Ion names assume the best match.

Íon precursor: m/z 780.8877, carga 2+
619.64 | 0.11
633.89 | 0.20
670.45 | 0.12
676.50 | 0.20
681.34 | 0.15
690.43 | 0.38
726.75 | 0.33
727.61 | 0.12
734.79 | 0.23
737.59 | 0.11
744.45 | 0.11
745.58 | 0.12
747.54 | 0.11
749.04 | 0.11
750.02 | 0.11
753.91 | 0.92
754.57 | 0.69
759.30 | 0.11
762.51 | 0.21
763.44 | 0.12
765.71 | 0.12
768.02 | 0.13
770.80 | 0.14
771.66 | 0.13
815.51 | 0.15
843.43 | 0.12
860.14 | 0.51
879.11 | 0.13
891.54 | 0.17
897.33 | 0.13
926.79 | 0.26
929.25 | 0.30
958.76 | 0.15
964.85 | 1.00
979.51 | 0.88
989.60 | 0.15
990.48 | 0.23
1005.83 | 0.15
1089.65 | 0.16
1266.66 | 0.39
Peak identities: 843.43 -> y(7); 990.48 -> y(8) +F; 1089.65 -> y(9) +V; 989.60 -> b(9); 1266.66 -> b(12) +GGY; 815.51 -> b(8)-H2O
Peptide matches:
1. GISDVVFDRGGYLY, probability 85%
Modifications: none; Cleavages seen: 5 of 13; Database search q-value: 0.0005; From protein: Large ribosomal subunit protein uL18 (rplR, P46899); Measured neutral mass: 1559.761 Da; Residues whose order the peaks leave open: G1-V5, D8-R9, G10-Y12, L13-Y14

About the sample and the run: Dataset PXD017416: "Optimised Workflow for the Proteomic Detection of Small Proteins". Organism(s): Bacillus subtilis subsp. subtilis str. 168. Sample conditions: strain: 168 trp+; material: cells (intracellular proteins); extract: Lys-C digest; method: LTQ Orbitrap Elite, CID. Precursors were fragmented using CID. Expect fragment mass errors of up to 0.5 m/z.